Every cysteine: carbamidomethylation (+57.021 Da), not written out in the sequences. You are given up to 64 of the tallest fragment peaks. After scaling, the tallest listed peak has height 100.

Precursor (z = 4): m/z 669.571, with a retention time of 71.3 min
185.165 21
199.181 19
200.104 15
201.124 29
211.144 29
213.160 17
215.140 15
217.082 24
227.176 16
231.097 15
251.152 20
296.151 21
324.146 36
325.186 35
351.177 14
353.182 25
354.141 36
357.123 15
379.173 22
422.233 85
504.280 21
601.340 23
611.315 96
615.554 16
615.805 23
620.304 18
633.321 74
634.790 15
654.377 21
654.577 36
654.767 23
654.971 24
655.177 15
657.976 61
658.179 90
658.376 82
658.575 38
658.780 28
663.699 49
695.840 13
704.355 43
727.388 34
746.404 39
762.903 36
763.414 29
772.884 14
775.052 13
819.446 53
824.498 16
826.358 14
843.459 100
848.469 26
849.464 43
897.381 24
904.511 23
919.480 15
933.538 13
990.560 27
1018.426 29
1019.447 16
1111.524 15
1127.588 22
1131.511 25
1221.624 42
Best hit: TDHLDCYLLHWPGSHPLEETVR
Confidence in the match: 0.90
Modified residues: only the fixed ones | Elemental formula: C119H175N33O36S | Calculated monoisotopic mass: 2674.2598 Da | Explained intensity: 36% | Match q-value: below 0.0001 | From protein: Oxidoreductase, aldo/keto reductase family (MXAN_1098, Q1DDB5) | Protein positions: 102-123 | Precursor neutral mass: 2674.255 Da | Stretches of unproven order: T1-D2, L4-L8, P12-H15, E19-R22
Fragment assignments:
y7: 843.459
y11^2+: 611.315
y7^2+: 422.233
y5: 633.321
y12^2+: 704.355
y11: 1221.624
y6: 746.404
b3: 354.141
b8: 1018.426
b9: 1131.511
b2: 217.082
y20^4+ iso1: 615.805
internal PGSH: 379.173
y4: 504.280
y20^4+: 615.554
b10^2+: 634.790
y13^2+: 772.884
y12-17^2+: 695.840

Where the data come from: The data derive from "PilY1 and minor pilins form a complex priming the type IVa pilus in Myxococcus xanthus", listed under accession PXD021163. Biological source: Myxococcus xanthus DK 1622. Sample conditions: strain: DK1622 derivative. Proteolytic enzyme: trypsin. The mass spectrometer was Q Exactive.